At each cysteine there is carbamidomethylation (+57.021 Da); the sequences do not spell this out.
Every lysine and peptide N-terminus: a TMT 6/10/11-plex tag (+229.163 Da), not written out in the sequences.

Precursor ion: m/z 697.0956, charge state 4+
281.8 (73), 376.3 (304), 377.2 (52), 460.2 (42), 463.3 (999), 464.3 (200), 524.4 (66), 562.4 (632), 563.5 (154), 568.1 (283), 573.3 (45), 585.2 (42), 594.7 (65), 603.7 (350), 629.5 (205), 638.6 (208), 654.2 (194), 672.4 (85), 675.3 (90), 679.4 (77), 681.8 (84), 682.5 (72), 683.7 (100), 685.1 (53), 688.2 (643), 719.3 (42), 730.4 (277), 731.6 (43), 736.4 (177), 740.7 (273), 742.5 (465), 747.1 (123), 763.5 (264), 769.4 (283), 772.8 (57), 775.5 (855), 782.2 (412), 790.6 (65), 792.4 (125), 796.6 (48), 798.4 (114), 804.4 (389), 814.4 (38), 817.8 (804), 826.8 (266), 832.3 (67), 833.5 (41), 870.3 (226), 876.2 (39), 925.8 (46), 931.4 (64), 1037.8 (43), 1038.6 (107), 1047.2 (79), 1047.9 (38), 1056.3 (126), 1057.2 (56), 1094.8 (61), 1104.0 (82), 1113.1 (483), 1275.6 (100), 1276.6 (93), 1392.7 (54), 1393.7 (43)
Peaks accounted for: y(1) = 376.3, y(2) = 463.3, y(3) = 562.4, y(3)++ = 281.8, y(4) = 675.3, y(7)++ = 524.4, y(8)++ = 568.1, y(10)++ = 654.2, y(12)++ = 747.1, y(13)++ = 790.6, y(18)++ = 1104.0, b(3) = 742.5, b(9) = 1392.7, b(10)++ = 740.7, b(12)++ = 826.8, b(13)++ = 870.3, b(16)++ = 1056.3, b(8)-H2O = 1275.6, y(9)++ or b(7)++ = 603.7, y(1) M+1 = 377.2, y(2) M+1 = 464.3, y(3) M+1 = 563.5, b(8)-H2O M+1 = 1276.6
First choice: WYYFDDSSVSTASEDQIVSK, 0.99
Calculated mass: 2784.3536 Da
Precursor error: -0.1 ppm
Explained intensity: 44%
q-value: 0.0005

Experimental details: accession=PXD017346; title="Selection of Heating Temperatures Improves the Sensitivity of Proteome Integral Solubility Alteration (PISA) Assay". Material from Homo sapiens was analysed. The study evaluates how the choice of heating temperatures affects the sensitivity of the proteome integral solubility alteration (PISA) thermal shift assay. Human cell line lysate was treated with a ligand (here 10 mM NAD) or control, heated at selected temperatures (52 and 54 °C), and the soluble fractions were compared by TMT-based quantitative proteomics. Sample conditions: material: cell line lysate. The protease here was trypsin. MS instrument: Orbitrap Fusion | fragmentation: CID. Expect fragment mass errors of up to 0.5 m/z.